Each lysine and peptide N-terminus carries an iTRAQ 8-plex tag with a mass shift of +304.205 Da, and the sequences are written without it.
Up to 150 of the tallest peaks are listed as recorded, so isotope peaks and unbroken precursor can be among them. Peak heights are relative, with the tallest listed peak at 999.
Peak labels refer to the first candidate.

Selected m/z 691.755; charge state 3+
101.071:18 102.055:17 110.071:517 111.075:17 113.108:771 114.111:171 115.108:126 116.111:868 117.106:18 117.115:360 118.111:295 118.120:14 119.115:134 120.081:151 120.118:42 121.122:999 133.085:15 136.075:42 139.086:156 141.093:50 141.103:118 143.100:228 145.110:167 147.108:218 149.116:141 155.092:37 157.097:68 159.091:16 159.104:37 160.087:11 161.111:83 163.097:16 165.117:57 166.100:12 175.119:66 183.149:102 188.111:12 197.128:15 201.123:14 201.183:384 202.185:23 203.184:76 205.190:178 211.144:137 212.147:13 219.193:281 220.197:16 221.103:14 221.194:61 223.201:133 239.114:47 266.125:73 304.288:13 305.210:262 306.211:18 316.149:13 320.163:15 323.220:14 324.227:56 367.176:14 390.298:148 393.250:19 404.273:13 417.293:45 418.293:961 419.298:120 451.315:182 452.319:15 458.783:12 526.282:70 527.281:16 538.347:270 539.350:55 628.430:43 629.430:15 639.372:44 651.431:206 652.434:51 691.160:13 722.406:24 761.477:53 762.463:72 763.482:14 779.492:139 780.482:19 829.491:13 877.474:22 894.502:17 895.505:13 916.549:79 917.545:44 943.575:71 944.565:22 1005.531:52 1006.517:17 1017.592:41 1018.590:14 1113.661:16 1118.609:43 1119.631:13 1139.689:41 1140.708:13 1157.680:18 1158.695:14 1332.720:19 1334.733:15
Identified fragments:
mz,ion
451.315,y_1
538.347,y_2
651.431,y_3
779.492,y_4
916.549,y_5
458.783,y_5++
1017.592,y_6
1332.720,y_9
418.293,b_1
628.430,b_3
943.575,b_6
761.477,y_4-H2O
762.463,y_4-NH3
1113.661,y_7-NH3
1139.689,b_8-H2O
390.298,a_1
183.149,internal-PL-CO
201.123,internal-LS
211.144,internal-PL
221.103,internal-TH-H2O
239.114,internal-TH
266.125,internal-HQ
316.149,internal-LSD
324.227,internal-PLL
526.282,internal-PLLSD
639.372,internal-PLLSDL
101.071,Imm-Q
110.071,Imm-H
305.210,tag ion
113.108,reporter
114.111,reporter
115.108,reporter
116.111,reporter
117.106,reporter
117.115,reporter
118.111,reporter
118.120,reporter
119.115,reporter
120.118,reporter
121.122,reporter
111.075,Imm-H isotope
212.147,internal-PL isotope
306.211,tag ion isotope
419.298,b_1 isotope
452.319,y_1 isotope
527.281,internal-PLLSD isotope
539.350,y_2 isotope
629.430,b_3 isotope
652.434,y_3 isotope
917.545,y_5 isotope
1018.590,y_6 isotope
Call: IPLLSDLTHQISK, 0.99
Mods: only the fixed ones; Molecular formula: C80[13C]14H161N23[15N]2O26; Calculated monoisotopic mass: 2072.2455 Da; Matched intensity: 70%; Bond coverage: 10 of 12; Residues whose order the peaks leave open: P2-L3, S5-D6

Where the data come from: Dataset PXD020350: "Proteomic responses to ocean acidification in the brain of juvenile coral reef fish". The sample was prepared from Acanthochromis polyacanthus. Recorded for this sample: material: whole brain; time: juvenile, 5 weeks old; extract: protein, tryptic peptides, SCX fractionated; mixed channels: control and elevated CO2 (short-term, long-term, inter-generational) for sensitive and tolerant parental phenotypes. The digesting enzyme was trypsin. Which instrument? Q Exactive HF.